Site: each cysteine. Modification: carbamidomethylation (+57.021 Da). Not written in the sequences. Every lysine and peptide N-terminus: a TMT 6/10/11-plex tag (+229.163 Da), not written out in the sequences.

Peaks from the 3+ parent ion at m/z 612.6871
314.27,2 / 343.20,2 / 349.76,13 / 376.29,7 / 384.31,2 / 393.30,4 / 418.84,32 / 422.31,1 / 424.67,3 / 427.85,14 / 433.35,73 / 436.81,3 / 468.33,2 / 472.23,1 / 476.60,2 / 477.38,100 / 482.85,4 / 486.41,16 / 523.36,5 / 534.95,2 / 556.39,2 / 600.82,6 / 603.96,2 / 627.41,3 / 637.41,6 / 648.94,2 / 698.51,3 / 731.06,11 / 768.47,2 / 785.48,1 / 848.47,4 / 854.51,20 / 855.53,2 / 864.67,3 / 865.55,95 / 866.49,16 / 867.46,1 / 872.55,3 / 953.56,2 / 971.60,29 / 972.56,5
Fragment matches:
| m/z | ion |
|---|---|
| 376.29 | y1 |
| 523.36 | y2 |
| 637.41 | y3 |
| 768.47 | y4 |
| 865.55 | y5 |
| 433.35 | y5 2+ |
| 482.85 | y6 2+ |
| 556.39 | b4 |
| 627.41 | b5 |
| 698.51 | b6 |
| 349.76 | b6 2+ |
| 785.48 | b7 |
| 393.30 | b7 2+ |
| 872.55 | b8 |
| 436.81 | b8 2+ |
| 971.60 | b9 |
| 486.41 | b9 2+ |
| 731.06 | b13 2+ |
| 848.47 | y5-NH3 |
| 854.51 | b8-H2O |
| 427.85 | b8-H2O 2+ |
| 953.56 | b9-H2O |
| 477.38 | b9-H2O 2+ |
| 855.53 | b8-H2O M+1 |
| 866.49 | y5 M+1 |
| 972.56 | b9 M+1 |
Likeliest peptide: GIGVAASSVPMNFK
Confidence: almost certain
Other contenders: n/a
Mods: only the fixed ones; Calculated mass: 1835.0381 Da; Precursor mass error: +0.8 ppm; Bond coverage: 10 of 13; Protein match: Tuftelin-interacting protein 11 (TFIP11, Q9UBB9); Protein positions: 761-774; Organism: Homo sapiens; Neutral mass: 1835.039 Da; Order not shown by the fragments: G1-V4

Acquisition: Sampled organism(s): Homo sapiens. The sample: run type: fraction series; strain: Jurkat; material: cells; health: T-cell acute lymphoblastic leukemia cell line; time: 4 hours; tmt channels: vehicle (DMSO) x3, ALV1 1 µM, ALV2 1 µM; fraction: 7. The digestion used trypsin. Run on Orbitrap Fusion Lumos, fragmented with CID. Fragment tolerance: 0.5 m/z.